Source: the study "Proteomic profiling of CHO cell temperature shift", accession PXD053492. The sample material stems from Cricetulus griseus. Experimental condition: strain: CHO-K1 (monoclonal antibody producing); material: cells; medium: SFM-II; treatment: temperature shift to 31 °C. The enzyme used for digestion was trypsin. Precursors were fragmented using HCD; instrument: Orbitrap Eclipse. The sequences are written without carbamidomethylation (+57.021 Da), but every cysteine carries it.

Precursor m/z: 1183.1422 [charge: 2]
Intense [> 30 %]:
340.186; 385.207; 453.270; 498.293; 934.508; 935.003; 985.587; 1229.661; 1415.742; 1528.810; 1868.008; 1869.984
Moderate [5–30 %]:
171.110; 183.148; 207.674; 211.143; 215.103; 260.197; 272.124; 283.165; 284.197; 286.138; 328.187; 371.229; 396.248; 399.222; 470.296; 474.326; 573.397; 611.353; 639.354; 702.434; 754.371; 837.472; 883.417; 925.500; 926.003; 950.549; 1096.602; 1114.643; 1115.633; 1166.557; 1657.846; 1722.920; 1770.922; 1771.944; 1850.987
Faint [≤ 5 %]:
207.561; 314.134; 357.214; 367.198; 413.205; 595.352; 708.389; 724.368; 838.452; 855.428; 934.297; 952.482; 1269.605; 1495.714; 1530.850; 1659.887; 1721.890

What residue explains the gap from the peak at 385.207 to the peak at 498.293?
Gap of 113.086 observed, consistent with residue mass 113.084 for leucine or isoleucine (L/I).

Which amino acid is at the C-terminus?
Lysine, K.

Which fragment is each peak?
y2 +LK at 260.197; y4 +TL at 474.326; y5 +V at 573.397; y6 +E at 702.434; y9 +PSV at 985.587; y10 +E at 1114.643; y11 +D at 1229.661; y12 +W at 1415.742; y13 +L at 1528.810; y14 +E at 1657.846; y16 +PL at 1868.008; y16 2+ at 934.508; b2 +VD at 215.103; b3 +L at 328.187; b4 +G at 385.207; b5 +I at 498.293; b6 +P at 595.352; b8 +LE at 837.472; b9 +L at 950.549; y16-NH3 at 1850.987; y16-H2O 2+ at 925.500; y16-NH3 2+ at 926.003; b4-H2O at 367.198; a4 at 357.214; a5 at 470.296; internal IP-CO at 183.148; internal IP at 211.143; internal LGI at 284.197; internal DLG at 286.138; internal EPS at 314.134; internal PLE at 340.186; internal DLGI at 399.222; internal EPSV at 413.205; internal IPLE at 453.270; internal PLELW at 639.354; y16 2+ M+1 at 935.003

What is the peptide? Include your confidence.
VDLGIPLELWDEPSVEVTLLK
Conf.: 99%

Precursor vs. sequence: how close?
Calc. m/z 1183.1487, error -5.5 ppm.

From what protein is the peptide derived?
Protein canopy homolog 4 isoform X1 (Cnpy4, A0A9J7JPI0), residues 139 to 159; number of other genes with the same peptide: 2.

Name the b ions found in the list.
b2, b3, b4, b5, b6, b8 and b9.